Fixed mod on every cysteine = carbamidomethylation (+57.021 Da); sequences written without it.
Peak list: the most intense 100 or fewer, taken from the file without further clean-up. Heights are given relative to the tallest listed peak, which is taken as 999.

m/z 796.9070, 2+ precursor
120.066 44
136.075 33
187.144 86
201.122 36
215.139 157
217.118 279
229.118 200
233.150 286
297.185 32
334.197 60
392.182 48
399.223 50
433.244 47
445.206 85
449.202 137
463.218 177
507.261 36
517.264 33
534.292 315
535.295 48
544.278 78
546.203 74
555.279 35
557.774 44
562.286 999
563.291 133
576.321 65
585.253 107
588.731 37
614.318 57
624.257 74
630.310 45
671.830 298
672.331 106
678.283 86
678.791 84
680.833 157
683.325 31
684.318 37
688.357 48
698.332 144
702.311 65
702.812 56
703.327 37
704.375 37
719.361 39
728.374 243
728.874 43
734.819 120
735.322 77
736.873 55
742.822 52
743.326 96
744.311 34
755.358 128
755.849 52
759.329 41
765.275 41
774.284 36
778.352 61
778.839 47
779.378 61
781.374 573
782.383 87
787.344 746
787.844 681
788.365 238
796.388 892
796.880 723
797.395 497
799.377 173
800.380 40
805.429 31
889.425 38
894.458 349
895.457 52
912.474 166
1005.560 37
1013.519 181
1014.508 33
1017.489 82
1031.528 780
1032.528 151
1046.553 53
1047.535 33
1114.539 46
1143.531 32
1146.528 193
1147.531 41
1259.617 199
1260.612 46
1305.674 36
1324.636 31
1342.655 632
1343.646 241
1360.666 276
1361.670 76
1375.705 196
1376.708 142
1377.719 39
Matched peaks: 120.066 -> y1+, 233.150 -> y2+, 334.197 -> y3+, 576.321 -> y5+, 704.375 -> y6+, 805.429 -> y7+, 1031.528 -> y9+, 229.118 -> b2+, 392.182 -> b3+, 449.202 -> b4+, 562.286 -> b5+, 889.425 -> b8+, 1017.489 -> b9+, 1146.528 -> b10+, 1259.617 -> b11+, 1360.666 -> b12+, 215.139 -> y2-H2O+, 1013.519 -> y9-H2O+, 1014.508 -> y9-NH3+, 544.278 -> b5-H2O+, 1342.655 -> b12-H2O+, 201.122 -> a2+, 534.292 -> a5+, 463.218 -> EYGL internal, 585.253 -> PETQE internal, 698.332 -> PETQEL internal, 136.075 -> Y immonium, 535.295 -> a5+ M+1, 563.291 -> b5+ M+1, 1032.528 -> y9+ M+1, 1147.531 -> b10+ M+1, 1260.612 -> b11+ M+1, 1361.670 -> b12+ M+1
Possible sequences:
#1 VEYGLPETQELTIT (firm, 99%)
Modifications: none | Formula: C71H113N15O26 | Explained intensity: 39% | Bond coverage: 11 of 13 | Neutral mass: 1591.799 Da | Order taken from the database: V1-E2, P6-E7

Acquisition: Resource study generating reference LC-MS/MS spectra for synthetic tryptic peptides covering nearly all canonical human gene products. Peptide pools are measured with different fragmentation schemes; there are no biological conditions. The sample: run type: standard. How were the ions fragmented? By HCD. Origin: chemical peptide synthesis.